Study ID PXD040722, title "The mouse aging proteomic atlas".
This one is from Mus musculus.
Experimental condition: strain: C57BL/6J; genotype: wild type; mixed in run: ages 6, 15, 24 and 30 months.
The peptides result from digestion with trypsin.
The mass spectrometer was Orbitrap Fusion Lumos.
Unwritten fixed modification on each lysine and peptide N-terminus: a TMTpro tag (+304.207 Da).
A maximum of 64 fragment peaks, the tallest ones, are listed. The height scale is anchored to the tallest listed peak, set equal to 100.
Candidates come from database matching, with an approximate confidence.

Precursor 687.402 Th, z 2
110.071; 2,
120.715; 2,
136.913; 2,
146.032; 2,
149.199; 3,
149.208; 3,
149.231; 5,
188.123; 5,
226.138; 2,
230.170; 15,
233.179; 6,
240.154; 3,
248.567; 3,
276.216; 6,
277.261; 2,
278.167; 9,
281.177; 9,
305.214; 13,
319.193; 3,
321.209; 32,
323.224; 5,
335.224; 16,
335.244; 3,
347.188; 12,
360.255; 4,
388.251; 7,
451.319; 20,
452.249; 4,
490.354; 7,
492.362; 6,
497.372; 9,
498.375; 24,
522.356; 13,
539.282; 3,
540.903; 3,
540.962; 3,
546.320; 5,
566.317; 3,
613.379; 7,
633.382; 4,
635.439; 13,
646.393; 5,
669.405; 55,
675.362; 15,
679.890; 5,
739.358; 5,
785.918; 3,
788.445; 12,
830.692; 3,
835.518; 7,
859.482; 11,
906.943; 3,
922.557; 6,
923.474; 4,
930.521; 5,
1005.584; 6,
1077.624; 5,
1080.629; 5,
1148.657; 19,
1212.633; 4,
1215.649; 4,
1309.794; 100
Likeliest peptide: M(ox)SAELAK [good, 90%]
Mods: oxidation on M1
Explained intensity: 23%
Cleavages seen: 5 of 6
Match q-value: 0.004
Protein match: La-related protein 1 (Larp1, Q6ZQ58)
Residues: 648-654
Taxon: Mus musculus
Residues the ladder does not order: A3-E4
Peak annotations:
110.071; 2 (?),
120.715; 2 (?),
136.913; 2 (?),
146.032; 2 (?),
149.199; 3 (?),
149.208; 3 (?),
149.231; 5 (?),
188.123; 5 (?),
226.138; 2 (?),
230.170; 15 (?),
233.179; 6 (?),
240.154; 3 (?),
248.567; 3 (?),
276.216; 6 (?),
277.261; 2 (?),
278.167; 9 (?),
281.177; 9 (?),
305.214; 13 (intact tag),
319.193; 3 (?),
321.209; 32 (?),
323.224; 5 (?),
335.224; 16 (?),
335.244; 3 (?),
347.188; 12 (?),
360.255; 4 (?),
388.251; 7 (?),
451.319; 20 (y1),
452.249; 4 (b1),
490.354; 7 (?),
492.362; 6 (?),
497.372; 9 (?),
498.375; 24 (?),
522.356; 13 (y2),
539.282; 3 (b2),
540.903; 3 (?),
540.962; 3 (?),
546.320; 5 (b3-64),
566.317; 3 (?),
613.379; 7 (?),
633.382; 4 (?),
635.439; 13 (y3),
646.393; 5 (?),
669.405; 55 (?),
675.362; 15 (b4-64),
679.890; 5 (?),
739.358; 5 (b4),
785.918; 3 (?),
788.445; 12 (b5-64),
830.692; 3 (?),
835.518; 7 (y5),
859.482; 11 (b6-64),
906.943; 3 (?),
922.557; 6 (y6),
923.474; 4 (b6),
930.521; 5 (?),
1005.584; 6 (?),
1077.624; 5 (?),
1080.629; 5 (?),
1148.657; 19 (?),
1212.633; 4 (?),
1215.649; 4 (?),
1309.794; 100 (?)